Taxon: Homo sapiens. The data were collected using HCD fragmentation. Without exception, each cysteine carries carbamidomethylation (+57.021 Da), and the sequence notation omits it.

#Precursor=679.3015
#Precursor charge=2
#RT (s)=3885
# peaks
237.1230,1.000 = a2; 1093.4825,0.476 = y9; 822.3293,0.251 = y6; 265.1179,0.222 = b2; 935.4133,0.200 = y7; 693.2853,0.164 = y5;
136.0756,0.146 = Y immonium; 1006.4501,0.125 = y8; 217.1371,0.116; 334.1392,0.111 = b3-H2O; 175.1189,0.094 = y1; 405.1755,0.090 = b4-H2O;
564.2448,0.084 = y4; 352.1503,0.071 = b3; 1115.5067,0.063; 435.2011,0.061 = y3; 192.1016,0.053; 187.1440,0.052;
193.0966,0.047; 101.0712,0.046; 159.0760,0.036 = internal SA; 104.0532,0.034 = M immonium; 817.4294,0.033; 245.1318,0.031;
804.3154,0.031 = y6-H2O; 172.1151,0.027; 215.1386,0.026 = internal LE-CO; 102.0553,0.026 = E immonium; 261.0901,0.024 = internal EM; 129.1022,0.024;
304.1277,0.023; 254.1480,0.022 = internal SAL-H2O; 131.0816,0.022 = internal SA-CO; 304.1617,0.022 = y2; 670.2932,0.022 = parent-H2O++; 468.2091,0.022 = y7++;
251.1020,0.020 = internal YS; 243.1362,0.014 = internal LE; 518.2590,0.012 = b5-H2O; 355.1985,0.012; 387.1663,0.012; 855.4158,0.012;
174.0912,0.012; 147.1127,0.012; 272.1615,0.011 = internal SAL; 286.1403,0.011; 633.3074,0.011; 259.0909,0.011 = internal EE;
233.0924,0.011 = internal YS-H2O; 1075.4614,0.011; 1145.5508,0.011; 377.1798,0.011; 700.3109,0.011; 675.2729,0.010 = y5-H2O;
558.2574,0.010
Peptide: TYSALEEEMER, high
Monoisotopic mass: 1356.5867 Da; Mass error: +1.3 ppm; Intensity explained: 84%; Bond coverage: 9 of 10; From protein: Heme oxygenase 2 (HMOX2, P30519); Location: 77-87; Organism: Homo sapiens; Precursor neutral mass: 1356.588 Da; Order not shown by the fragments: T1-Y2